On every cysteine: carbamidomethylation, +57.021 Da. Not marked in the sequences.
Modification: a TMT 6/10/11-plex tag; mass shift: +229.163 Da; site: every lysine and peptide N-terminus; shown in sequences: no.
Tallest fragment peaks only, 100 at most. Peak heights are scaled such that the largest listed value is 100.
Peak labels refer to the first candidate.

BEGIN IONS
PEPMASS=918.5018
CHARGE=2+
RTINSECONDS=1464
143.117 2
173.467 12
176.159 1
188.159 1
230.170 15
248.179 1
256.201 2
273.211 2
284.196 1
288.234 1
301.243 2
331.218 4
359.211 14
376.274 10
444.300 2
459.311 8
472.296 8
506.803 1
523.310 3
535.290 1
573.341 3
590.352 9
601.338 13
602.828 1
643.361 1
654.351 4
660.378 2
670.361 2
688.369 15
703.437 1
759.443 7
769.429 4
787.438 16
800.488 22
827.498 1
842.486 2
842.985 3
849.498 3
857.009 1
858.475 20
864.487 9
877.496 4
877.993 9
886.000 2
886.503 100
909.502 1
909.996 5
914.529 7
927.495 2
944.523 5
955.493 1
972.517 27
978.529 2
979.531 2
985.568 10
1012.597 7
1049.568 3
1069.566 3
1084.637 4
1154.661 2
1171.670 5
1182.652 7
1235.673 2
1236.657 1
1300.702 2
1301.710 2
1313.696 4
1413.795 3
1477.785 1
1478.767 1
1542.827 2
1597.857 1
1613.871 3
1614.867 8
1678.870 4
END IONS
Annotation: intact tag (230.17), a1 (331.22), b1 (359.21), y1 (376.27), a2 (444.30), y2-CH4SO (459.31), b2 (472.30), y2 (523.31), a3 (573.34), y3-CH4SO (590.35), b3 (601.34), y3 (654.35), a4 (660.38), b4-H2O (670.36), b4 (688.37), y4-CH4SO (703.44), a5 (759.44), b5-H2O (769.43), b5 (787.44), y5-CH4SO (800.49), b6 (858.48), y5 (864.49), prec-CH4SO++ (886.50), prec-H2O++ (909.50), prec-NH3++ (910.00), y6-CH4SO (914.53), a7 (944.52), b7-NH3 (955.49), b7 (972.52), y6 (978.53), y6 13C (979.53), y7-CH4SO (985.57), y7 (1049.57), b8 (1069.57), y8-CH4SO (1084.64), a9 (1154.66), y9-CH4SO (1171.67), b9 (1182.65), y9 (1235.67), y10-CH4SO (1300.70), y10-CH4SO 13C (1301.71), b10 (1313.70), y11-CH4SO (1413.80), y11 (1477.79)
Suggested sequence: ELESVANPIMM(+15.99)K (near certain)
Modified residues: oxidation on M11
Elemental formula: C74[13C]8H140N16[15N]2O24S2
Calculated mass: 1834.9938 Da
Matched intensity: 82%
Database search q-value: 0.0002
Source protein: Heat shock protein 70-like protein (CTHT_0007430, G0RYP6)
Protein positions: 597-608
Taxon: Chaetomium thermophilum
Neutral mass: 1834.989 Da

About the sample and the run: This one is from Thermochaetoides thermophila. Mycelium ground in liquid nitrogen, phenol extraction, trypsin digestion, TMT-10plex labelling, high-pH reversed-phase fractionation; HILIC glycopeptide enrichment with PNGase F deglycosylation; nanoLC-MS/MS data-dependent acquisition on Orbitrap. Experimental condition: strain: CGMCC 3.17990; material: mycelium; medium: CCM medium; time: 3 days growth; temperature: 30, 50 and 55 °C mixed in one TMT set; fraction: 3. Protein digestion was performed with trypsin. The mass spectrometer used was Q Exactive Plus, with HCD as the fragmentation method.